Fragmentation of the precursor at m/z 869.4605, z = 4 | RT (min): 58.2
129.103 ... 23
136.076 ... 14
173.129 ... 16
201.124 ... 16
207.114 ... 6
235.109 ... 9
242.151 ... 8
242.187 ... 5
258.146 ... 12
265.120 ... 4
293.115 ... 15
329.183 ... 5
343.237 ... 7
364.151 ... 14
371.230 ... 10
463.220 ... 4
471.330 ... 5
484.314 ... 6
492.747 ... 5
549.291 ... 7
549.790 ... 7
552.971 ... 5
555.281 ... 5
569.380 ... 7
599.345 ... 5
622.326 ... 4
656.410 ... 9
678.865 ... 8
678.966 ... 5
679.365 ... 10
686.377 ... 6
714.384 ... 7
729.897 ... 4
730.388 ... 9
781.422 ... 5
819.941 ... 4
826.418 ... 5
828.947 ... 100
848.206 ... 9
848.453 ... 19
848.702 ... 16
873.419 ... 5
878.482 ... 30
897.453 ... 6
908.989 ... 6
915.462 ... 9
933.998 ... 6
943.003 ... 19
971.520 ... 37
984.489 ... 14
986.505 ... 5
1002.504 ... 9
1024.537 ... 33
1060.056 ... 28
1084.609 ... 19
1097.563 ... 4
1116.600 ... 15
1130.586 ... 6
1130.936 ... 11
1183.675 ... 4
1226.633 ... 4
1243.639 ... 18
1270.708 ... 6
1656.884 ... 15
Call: TVGILDMGGASLQIAYEVPTSTSVLPAKQEEAAK
Match probability: 0.99
Elemental formula: C152H252N38O52S
Theoretical neutral mass: 3473.7964 Da
Mass error: +4.8 ppm
Intensity explained: 77%
Fragment matches:
971.520	y9
1084.609	y10 +L
1183.675	y11 +V
1270.708	y12 +S
686.377	y13++ +T
729.897	y14++ +S
1656.884	y16 +PT
828.947	y16++
552.971	y16+++
878.482	y17++ +V
943.003	y18++ +E
1024.537	y19++ +Y
1060.056	y20++ +A
1116.600	y21++ +I
201.124	b2 +TV
258.146	b3 +G
371.230	b4 +I
484.314	b5 +L
599.345	b6 +D
730.388	b7 +M
915.462	b10 +GGA
1002.504	b11 +S
1243.639	b13 +LQ
129.103	y1-H2O
819.941	y16-H2O++
933.998	y18-H2O++
826.418	b9-H2O
897.453	b10-H2O
984.489	b11-H2O
1097.563	b12-H2O
173.129	a2
343.237	a4
207.114	int(AY-CO)
235.109	int(AY)
242.151	int(LQ)
265.120	int(YE-CO)
293.115	int(YE)
329.183	int(SLQ)
364.151	int(AYE)
463.220	int(AYEV)
136.076	imm(Y)

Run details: The analysed material came from Homo sapiens. The proteins had been digested by trypsin. Acquired with HCD fragmentation.